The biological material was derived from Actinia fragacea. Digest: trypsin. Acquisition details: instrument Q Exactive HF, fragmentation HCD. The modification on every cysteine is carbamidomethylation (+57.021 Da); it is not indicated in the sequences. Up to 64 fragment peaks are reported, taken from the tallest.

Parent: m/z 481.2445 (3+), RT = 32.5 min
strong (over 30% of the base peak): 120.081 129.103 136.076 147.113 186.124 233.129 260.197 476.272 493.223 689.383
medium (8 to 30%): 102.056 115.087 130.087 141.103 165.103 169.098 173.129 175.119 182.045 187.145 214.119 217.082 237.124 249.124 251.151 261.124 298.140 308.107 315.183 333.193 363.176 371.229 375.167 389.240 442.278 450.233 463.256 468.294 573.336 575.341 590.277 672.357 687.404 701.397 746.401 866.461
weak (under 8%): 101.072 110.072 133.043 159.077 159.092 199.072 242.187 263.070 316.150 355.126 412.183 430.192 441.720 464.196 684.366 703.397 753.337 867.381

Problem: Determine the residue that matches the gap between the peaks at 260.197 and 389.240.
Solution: The gap amounts to 129.043; the matching residue is glutamate (E) at residue mass 129.043.

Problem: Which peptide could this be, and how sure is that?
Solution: {"GKFCPYNVSELK": "99%"}

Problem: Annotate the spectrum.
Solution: {"147.113": "y1", "260.197": "y2", "389.240": "y3", "476.272": "y4", "575.341": "y5", "689.383": "y6", "186.124": "b2", "333.193": "b3", "493.223": "b4", "590.277": "b5", "753.337": "b6", "867.381": "b7", "129.103": "y1-H2O", "130.087": "y1-NH3", "242.187": "y2-H2O", "371.229": "y3-H2O", "672.357": "y6-NH3", "169.098": "b2-NH3", "315.183": "b3-H2O", "199.072": "int. SE-H2O", "214.119": "int. NV", "217.082": "int. SE", "233.129": "int. PY-CO", "261.124": "int. PY", "298.140": "int. VSE-H2O", "308.107": "int. FC", "316.150": "int. VSE", "375.167": "int. PYN", "430.192": "int. NVSE", "102.056": "imm E", "120.081": "imm F", "133.043": "imm C(cam)", "136.076": "imm Y"}

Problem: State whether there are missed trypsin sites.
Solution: Yes, 1; the enzyme did not cut after K2.

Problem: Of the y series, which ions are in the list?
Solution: y1, y2, y3, y4, y5 and y6.

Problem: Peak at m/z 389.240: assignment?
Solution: m/z 389.240 represents y3, namely the last 3 residues (ELK), charge 1+.

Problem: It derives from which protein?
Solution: Uncharacterized protein LOC116290938 (LOC116290938, A0A6P8HMQ5, Actinia tenebrosa), residues 360 to 371; the same sequence is also encoded elsewhere (other genes: 1).